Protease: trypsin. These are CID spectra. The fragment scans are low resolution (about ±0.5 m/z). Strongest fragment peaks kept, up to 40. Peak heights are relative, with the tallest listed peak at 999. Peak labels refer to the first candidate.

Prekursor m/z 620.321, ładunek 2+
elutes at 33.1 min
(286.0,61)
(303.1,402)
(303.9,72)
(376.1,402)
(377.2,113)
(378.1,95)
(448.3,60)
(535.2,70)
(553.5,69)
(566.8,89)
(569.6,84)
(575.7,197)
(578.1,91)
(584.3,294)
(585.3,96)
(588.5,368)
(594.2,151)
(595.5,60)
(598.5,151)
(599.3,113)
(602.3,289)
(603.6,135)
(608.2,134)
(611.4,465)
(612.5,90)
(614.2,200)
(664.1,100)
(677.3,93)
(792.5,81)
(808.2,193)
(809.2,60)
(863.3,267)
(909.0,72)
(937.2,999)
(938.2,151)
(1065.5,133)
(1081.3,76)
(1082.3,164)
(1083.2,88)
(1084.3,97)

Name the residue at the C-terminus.
R (arginine).

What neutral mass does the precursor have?
The calculation (m/z − 1.00728) × 2 returns 1238.627 Da.

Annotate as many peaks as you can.
y2 +QR	303.1
y5 +TME	664.1
y7 +AQ	863.3
b1 +[TMT6plex]-F	377.2
b2 +A	448.3
b4 +QT	677.3
b6 +ME	937.2
b7 +Q	1065.5
y2-NH3	286.0
parent-H2O²⁺	611.4
b6+i	938.2

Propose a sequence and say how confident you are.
{"[TMT6plex]-FAQTMEQR": 0.99}

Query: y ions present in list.
y2, y5 and y7.

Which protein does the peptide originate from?
RIKEN cDNA D430041D05 gene (D430041D05Rik, A0A2R8VKG2), residues 1210 to 1217 (shared; other genes: 1).

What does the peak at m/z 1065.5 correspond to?
You are looking at b7 at m/z 1065.5, which corresponds to the first 7 residues (FAQTMEQ), charge 1+.